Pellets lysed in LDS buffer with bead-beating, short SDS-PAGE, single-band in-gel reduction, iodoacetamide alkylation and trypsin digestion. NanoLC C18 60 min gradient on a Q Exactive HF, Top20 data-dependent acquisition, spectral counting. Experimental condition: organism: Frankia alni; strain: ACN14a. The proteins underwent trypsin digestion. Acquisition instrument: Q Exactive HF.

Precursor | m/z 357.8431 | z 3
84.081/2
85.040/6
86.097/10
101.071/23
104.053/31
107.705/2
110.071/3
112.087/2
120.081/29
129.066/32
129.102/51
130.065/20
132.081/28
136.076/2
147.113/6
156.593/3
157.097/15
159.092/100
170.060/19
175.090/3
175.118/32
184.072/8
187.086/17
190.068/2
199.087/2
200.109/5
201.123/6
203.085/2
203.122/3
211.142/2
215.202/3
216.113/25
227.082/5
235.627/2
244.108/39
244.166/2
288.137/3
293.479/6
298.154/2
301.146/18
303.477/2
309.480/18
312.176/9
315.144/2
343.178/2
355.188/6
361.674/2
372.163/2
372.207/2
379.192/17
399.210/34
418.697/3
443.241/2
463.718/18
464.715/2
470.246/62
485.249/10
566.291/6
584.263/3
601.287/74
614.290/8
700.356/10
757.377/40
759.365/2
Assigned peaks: 159.092 = imm. W; 601.287 = y5+; 470.246 = y4+; 129.102 = int(GV-CO); 757.377 = y7+; 244.108 = int(GW); 399.210 = y3+; 129.066 = b2+; 175.118 = y1+; 104.053 = imm. M; 216.113 = int(GW-CO); 101.071 = a2+; 301.146 = y5++; 463.718 = y8-NH3++; 379.192 = y7++; 157.097 = int(GV); 700.356 = y6+; 312.176 = y2+; 200.109 = y3++; 584.263 = b6-H2O+; 288.137 = int(GVM); 156.593 = y2++; 175.090 = int(MA-CO); 110.071 = imm. H; 372.163 = b4+; 315.144 = b3+; 235.627 = y4++; 203.085 = int(MA); 112.087 = imm. R-NH3; 343.178 = int(WGV)
Peptide candidates:
1. AGWGVMASHR (confidence 0.99)
Elemental formula: C46H70N16O12S | Precursor error: -0.5 ppm | Share of listed intensity explained: 73% | Backbone bonds with an ion: 8 of 9 | Measured neutral mass: 1070.507 Da | Residues whose order the peaks leave open: A1-G2